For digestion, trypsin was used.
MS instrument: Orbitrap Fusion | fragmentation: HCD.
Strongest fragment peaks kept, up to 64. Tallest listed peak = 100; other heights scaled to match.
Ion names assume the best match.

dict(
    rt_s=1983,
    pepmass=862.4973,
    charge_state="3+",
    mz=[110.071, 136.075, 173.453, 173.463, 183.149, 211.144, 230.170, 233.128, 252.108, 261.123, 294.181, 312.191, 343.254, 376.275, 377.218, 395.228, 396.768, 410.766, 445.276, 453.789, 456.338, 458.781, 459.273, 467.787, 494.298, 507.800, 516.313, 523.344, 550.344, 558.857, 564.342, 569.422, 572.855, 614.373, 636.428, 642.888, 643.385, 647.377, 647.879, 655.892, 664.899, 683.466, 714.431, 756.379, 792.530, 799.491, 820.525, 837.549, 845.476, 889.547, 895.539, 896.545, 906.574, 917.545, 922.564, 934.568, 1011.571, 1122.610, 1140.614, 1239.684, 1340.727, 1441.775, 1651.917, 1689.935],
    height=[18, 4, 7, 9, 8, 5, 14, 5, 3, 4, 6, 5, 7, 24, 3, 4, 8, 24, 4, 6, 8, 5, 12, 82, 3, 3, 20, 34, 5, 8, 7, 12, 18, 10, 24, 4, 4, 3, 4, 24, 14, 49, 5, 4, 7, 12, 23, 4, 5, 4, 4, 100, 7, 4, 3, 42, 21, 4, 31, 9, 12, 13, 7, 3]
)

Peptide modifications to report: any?
Yes. Present: a TMT 6/10/11-plex tag on the N-terminus and a TMT 6/10/11-plex tag on K18.

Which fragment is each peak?
- y1, 376.275
- y2, 523.344
- y3, 636.428
- y4, 799.491
- y5, 896.545
- y6, 1011.571
- y7, 1140.614
- y8, 1239.684
- y9, 1340.727
- y10, 1441.775
- y12, 1651.917
- b1, 343.254
- b2, 456.338
- b3, 569.422
- b4, 683.466
- b5, 820.525
- b5^2, 410.766
- b6, 934.568
- b6^2, 467.787
- b7^2, 516.313
- b8^2, 572.855
- b13, 1689.935
- b13^2, 845.476
- y7-H2O, 1122.610
- b6-NH3, 917.545
- b6-H2O^2, 458.781
- b6-NH3^2, 459.273
- b7-NH3^2, 507.800
- b8-NH3^2, 564.342
- b9-H2O^2, 614.373
- b10-H2O^2, 664.899
- b11-H2O^2, 714.431
- a5, 792.530
- a6, 906.574
- PL-CO internal, 183.149
- PL internal, 211.144
- PY-CO internal, 233.128
- NH internal, 252.108
- PY internal, 261.123
- PLT-H2O internal, 294.181
- PLT internal, 312.191
- Imm-H, 110.071
- Imm-Y, 136.075
- cleaved tag, 230.170

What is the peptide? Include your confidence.
[TMT6plex]-LILNHNPLTTVEDPYLFK[TMT6plex]
Reliability: 0.99
Other candidates: none in contention

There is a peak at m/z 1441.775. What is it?
The ion observed at m/z 1441.775 is y10. It represents the last 10 residues (TTVEDPYLFK), charge 1+.